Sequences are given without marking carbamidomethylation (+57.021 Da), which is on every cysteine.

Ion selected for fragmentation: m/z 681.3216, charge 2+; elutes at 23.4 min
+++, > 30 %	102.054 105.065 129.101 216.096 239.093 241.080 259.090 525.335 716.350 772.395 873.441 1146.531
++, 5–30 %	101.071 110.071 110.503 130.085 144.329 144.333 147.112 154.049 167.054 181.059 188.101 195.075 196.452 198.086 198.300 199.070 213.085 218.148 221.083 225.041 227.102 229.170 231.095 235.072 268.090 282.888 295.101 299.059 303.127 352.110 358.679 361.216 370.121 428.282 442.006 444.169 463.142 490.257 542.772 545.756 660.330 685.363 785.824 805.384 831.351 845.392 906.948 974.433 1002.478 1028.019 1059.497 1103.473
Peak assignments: y1 = 147.112, y2 = 218.148, y4 = 428.282, y5 = 525.335, y6 = 685.363, y7 = 772.395, y8 = 873.441, y9 = 1002.478, y10 = 1059.497, y11 = 1146.531, b2 = 216.096, b3 = 303.127, y1-H2O = 129.101, y1-NH3 = 130.085, b2-H2O = 198.086, b2-NH3 = 199.070, a2 = 188.101, imm(Q) = 101.071, imm(E) = 102.054
Likeliest peptide: SQSGETSCPPLAK [confident]
Modified residues: only the fixed ones | Calculated monoisotopic mass: 1360.6293 Da | Mass error: -0.5 ppm | Bond coverage: 10 of 12 | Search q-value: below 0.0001 | Precursor neutral mass: 1360.629 Da | Residues the ladder does not order: S1-Q2, P10-L11

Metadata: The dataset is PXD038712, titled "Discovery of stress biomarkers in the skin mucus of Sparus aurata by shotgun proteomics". The sample derives from Sparus aurata. Proteins were cut into peptides with trypsin. Note that the instrument was Q Exactive.